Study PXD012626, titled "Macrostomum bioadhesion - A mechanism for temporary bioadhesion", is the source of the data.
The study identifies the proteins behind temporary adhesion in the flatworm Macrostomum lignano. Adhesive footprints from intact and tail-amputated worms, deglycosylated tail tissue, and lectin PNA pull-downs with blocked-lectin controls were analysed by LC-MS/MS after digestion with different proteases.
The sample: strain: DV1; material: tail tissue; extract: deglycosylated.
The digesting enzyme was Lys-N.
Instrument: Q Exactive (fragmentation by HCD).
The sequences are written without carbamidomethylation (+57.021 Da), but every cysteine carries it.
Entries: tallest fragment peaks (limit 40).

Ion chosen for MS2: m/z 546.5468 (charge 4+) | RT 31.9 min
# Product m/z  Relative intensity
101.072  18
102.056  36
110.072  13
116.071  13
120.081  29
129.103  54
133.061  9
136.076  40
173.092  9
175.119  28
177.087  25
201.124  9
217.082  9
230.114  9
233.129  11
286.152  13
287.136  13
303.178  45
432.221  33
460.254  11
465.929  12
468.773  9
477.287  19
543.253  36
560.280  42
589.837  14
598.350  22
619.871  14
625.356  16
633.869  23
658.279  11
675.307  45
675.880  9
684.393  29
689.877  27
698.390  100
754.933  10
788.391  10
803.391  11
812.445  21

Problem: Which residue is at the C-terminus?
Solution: That is arginine (R).

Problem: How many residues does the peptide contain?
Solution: The peptide is 18 residues long.

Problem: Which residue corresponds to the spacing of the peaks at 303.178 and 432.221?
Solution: A difference of 129.043 is observed; it matches glutamate (E), residue mass 129.043.

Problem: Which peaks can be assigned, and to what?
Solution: [(698.39, "b12++"), (303.18, "y2+"), (675.31, "y5+"), (560.28, "y4+"), (102.06, "imm. E"), (543.25, "y4-NH3+"), (432.22, "y3+"), (175.12, "y1+"), (689.88, "b12-NH3++"), (633.87, "b11++"), (598.35, "b10++"), (812.45, "b14++"), (477.29, "b8++"), (101.07, "imm. Q"), (625.36, "b11-NH3++"), (589.84, "b10-NH3++"), (286.15, "y2-NH3+"), (465.93, "b12+++"), (658.28, "y5-NH3+"), (788.39, "y6+"), (754.93, "b13++"), (468.77, "b8-NH3++")]

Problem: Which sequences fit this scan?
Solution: KLQGRVRDLEAELDQEQR
How sure: very strong
Other candidates: n/a

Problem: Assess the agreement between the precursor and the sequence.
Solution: By calculation the m/z is 546.5436, which means an error of +5.8 ppm.

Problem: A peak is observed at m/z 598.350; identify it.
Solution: Assignment for m/z 598.350: b10++, i.e. the first 10 residues (KLQGRVRDLE), charge 2+.

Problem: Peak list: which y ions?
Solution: y1, y2, y3, y4, y5 and y6.